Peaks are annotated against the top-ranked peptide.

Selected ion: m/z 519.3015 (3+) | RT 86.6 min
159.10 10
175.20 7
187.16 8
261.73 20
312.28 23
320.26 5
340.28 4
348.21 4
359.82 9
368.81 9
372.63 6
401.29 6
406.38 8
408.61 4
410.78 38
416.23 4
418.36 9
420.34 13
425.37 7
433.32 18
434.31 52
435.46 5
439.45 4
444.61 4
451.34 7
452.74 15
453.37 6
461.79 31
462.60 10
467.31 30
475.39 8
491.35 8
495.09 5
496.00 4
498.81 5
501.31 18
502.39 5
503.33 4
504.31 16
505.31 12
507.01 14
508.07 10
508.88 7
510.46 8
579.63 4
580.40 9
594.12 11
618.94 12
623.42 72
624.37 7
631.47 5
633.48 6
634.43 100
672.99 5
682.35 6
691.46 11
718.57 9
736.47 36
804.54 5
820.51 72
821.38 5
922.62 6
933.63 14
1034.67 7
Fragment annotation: 159.10 imm W | 175.20 y1+ | 312.28 y2+ | 359.82 y6-H2O++ | 368.81 y6++ | 410.78 b4++ | 420.34 b1+ | 425.37 y3+ | 461.79 y7++ | 467.31 b5++ | 504.31 y4-H2O+ | 623.42 y5+ | 624.37 y5+ 13C | 634.43 b3+ | 691.46 b9++ | 736.47 y6+ | 820.51 b4+ | 821.38 b4+ 13C | 922.62 y7+ | 933.63 b5+ | 1034.67 b6+
Sequence: (tmtpro)-DTLWLTPLHR [confident, 99%]
Molecular formula: C66[13C]7H115N17[15N]2O18
Error: -1.0 ppm
Matched intensity: 58%
Bonds covered: 8 of 9
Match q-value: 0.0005
From protein: Serine/threonine-protein phosphatase 6 regulatory ankyrin repeat subunit C (ANKRD52, Q8NB46)
Protein positions: 71-80
Taxon: Homo sapiens
Precursor neutral mass: 1554.883 Da
Order not fixed by the main ion series: T2-L3

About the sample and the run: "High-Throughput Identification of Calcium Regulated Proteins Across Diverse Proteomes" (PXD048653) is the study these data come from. Sample origin: Homo sapiens. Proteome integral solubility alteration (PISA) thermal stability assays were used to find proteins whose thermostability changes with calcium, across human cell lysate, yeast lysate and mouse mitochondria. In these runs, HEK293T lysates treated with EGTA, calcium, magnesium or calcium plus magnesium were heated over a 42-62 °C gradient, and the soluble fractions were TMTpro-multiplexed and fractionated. Sample details: strain: HEK293T; material: cell lysate, soluble fraction after heating; treatment: thermal gradient 42-62 °C (PISA); fraction: 2. Peptides were generated by digestion with trypsin. MS/MS on Orbitrap Eclipse, fragmentation by CID. Fragment m/z values are accurate only to about 0.5.